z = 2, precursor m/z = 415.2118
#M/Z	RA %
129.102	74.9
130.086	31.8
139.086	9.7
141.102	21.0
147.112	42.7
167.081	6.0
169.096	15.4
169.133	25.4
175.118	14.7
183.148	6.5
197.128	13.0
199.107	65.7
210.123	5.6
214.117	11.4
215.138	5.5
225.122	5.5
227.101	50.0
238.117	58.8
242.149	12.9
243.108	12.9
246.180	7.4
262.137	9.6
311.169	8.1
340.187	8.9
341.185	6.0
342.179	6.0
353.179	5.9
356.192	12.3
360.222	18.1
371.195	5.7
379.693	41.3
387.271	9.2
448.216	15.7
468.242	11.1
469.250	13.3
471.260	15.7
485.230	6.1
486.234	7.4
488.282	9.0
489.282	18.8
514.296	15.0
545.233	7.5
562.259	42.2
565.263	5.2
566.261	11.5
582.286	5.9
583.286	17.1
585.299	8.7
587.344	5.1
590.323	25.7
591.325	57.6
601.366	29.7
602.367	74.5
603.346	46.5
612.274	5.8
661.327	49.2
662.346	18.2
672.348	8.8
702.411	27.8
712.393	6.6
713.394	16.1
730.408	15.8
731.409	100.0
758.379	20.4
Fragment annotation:
147.112,y1 +K
262.137,y2 +D
448.216,y3 +W
562.259,y4 +N
661.327,y5 +V
758.379,y6 +P
379.693,y6^2+
169.096,b2 +AP
129.102,y1-18
130.086,y1-17
545.233,y4-17
141.102,a2
311.169,internal PVN
612.274,internal PVNWD
Call: APVNWDK
Conf.: firm, 99%
Calculated mass: 828.4130 Da | Precursor error: -4.8 ppm | Explained intensity: 29% | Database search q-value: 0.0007 | Taxon: Vibrio cholerae | Residues whose order the peaks leave open: none

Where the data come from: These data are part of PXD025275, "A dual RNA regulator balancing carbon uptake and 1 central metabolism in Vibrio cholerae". Species of origin: Vibrio cholerae O1 biovar El Tor str. N16961. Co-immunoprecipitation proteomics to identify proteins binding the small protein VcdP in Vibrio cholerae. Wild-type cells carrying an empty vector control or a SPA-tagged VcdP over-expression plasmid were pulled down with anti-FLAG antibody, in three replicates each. The enzyme used for digestion was trypsin. Spectra were acquired by HCD fragmentation; the instrument was Q Exactive Plus.